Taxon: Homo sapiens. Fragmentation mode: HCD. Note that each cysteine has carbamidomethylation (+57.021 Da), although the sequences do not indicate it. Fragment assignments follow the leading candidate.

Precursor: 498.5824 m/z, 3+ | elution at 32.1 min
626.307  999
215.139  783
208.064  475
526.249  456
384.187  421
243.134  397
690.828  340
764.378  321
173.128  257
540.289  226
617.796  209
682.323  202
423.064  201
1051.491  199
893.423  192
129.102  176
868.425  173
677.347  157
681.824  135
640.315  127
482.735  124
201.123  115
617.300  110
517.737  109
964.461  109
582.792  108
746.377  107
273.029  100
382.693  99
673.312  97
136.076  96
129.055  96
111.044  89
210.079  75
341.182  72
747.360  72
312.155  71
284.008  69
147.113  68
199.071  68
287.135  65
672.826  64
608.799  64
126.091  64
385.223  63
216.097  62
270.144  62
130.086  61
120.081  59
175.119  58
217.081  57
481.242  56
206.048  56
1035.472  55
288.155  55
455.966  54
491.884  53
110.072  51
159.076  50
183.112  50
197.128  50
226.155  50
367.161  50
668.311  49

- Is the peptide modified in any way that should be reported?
  No, none.

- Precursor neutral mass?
  Neutral mass: 1492.725 Da; formula: (m/z − 1.00728) × 3.

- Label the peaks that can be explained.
  y3 +PGN 287.14
y4 +P 384.19
y5 +R 540.29
y6 +H 677.35
y7 +S 764.38
y7^2+ 382.69
y8 +E 893.42
y9 +A 964.46
y9^2+ 482.74
y10 +S 1051.49
y10^2+ 526.25
y11^2+ +L 582.79
y12^2+ +S 626.31
y13^2+ +E 690.83
b2 +LE 243.13
y4-NH3 367.16
y10-NH3^2+ 517.74
y12-H2O^2+ 617.30
y12-NH3^2+ 617.80
y13-H2O^2+ 681.82
b3-H2O 312.16
b13-NH3^2+ 672.83
a2 215.14
internal-SA 159.08
internal-SL-CO 173.13
internal-SL-H2O 183.11
internal-ES-H2O 199.07
internal-SL 201.12
internal-ES 217.08
internal-SLS-H2O 270.14
internal-SLS 288.16
H immonium 110.07
y13-H2O^2+ 13C 682.32

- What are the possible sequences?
  LESLSAESHRPPGN, 0.99